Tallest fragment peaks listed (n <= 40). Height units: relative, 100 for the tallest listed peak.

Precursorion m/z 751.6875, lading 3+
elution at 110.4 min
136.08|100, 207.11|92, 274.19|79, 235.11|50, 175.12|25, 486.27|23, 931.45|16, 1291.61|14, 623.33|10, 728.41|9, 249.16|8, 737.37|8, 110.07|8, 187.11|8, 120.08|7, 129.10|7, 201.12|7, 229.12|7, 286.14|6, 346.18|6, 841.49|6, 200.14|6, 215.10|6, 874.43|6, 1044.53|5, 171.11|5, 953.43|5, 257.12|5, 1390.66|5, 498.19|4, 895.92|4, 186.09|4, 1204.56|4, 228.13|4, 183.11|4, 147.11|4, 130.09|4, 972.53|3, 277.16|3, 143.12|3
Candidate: AYLDGSGGAAVSC[Carbamidomethyl]LGHNHPDVR, probability 0.99
Formula: C94H145N31O32S; Calculated mass: 2252.0393 Da; Precursor mass error: +0.6 ppm; Matched intensity: 89%; Backbone bonds with an ion: 14 of 21; Source protein: Aminotransferase, class III (L490_3054, A0ABR4RB71); Location: 33-54; Protein's organism: Bordetella bronchiseptica; Order taken from the database: A1-Y2, G5-A10, P19-D20
Matched peaks: 175.12 y1; 274.19 y2; 486.27 y4; 623.33 y5; 737.37 y6; 874.43 y7; 931.45 y8; 1044.53 y9; 1204.56 y10; 1291.61 y11; 1390.66 y12; 895.92 y18^2+; 953.43 y19^2+; 235.11 b2; 207.11 a2; 143.12 int. AV-CO; 171.11 int. AV; 186.09 int. GGA; 187.11 int. VS; 201.12 int. LD-CO; 215.10 int. DV; 229.12 int. LD; 249.16 int. YL-CO; 257.12 int. GGAA; 277.16 int. YL; 286.14 int. LDG; 110.07 Imm-H; 136.08 Imm-Y

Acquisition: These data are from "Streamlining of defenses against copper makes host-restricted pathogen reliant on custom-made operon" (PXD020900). The specimen is from Bordetella bronchiseptica. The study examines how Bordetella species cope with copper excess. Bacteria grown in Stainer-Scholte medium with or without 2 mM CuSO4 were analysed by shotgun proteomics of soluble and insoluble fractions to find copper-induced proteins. Sample details: material: cells; medium: Stainer-Scholte medium. Peptides were produced with trypsin as the protease. The instrument used was Q Exactive.